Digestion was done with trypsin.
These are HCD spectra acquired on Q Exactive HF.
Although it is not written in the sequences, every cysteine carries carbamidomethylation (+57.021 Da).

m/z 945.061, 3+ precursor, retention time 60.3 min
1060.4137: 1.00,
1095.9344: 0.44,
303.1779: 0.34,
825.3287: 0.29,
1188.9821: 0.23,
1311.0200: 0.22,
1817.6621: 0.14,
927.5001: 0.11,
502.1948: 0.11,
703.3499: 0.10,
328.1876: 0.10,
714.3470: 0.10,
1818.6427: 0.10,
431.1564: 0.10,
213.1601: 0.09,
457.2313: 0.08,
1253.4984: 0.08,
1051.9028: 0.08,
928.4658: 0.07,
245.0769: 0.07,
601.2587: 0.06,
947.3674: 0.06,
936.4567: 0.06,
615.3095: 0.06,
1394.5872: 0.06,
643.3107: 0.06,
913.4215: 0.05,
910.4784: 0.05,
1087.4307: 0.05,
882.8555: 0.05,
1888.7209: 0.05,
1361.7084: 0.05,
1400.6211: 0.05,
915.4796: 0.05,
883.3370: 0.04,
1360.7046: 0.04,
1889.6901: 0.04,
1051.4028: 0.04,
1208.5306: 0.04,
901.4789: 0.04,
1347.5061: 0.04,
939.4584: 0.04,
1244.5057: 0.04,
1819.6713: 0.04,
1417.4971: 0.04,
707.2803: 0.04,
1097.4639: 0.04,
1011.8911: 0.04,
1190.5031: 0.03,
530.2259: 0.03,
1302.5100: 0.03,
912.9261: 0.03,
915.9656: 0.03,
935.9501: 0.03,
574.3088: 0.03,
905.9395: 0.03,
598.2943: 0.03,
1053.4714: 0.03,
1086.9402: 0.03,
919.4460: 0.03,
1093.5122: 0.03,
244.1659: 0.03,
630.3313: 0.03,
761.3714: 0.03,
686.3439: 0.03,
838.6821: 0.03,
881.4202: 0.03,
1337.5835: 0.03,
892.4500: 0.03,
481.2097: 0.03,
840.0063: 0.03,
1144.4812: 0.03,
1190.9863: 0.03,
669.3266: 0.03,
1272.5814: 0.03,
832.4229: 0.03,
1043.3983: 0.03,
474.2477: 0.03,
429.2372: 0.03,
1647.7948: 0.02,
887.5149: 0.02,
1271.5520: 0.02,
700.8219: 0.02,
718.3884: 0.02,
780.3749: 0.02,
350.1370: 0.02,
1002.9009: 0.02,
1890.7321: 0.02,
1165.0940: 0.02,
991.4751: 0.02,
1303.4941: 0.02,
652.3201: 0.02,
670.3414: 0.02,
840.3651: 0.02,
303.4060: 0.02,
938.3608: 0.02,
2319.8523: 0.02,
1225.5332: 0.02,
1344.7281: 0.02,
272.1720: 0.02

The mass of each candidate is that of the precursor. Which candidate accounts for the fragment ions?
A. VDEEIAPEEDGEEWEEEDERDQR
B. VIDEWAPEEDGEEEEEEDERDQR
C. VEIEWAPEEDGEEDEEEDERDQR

B, sequence VIDEWAPEEDGEEEEEEDERDQR.

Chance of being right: 0.99
What each peak is:
303.1779	y2
574.3088	y4
703.3499	y5
825.3287	y13²⁺
882.8555	y14²⁺
947.3674	y15²⁺
1011.8911	y16²⁺
1060.4137	y17²⁺
1095.9344	y18²⁺
1188.9821	y19²⁺
1253.4984	y20²⁺
1311.0200	y21²⁺
213.1601	b2
328.1876	b3
457.2313	b4
643.3107	b5
714.3470	b6
530.2259	y8-NH3²⁺
938.3608	y15-H2O²⁺
1051.4028	y17-H2O²⁺
1051.9028	y17-NH3²⁺
1086.9402	y18-H2O²⁺
1087.4307	y18-NH3²⁺
1302.5100	y21-NH3²⁺
429.2372	a4
245.0769	int. DE
431.1564	int. DEW
502.1948	int. DEWA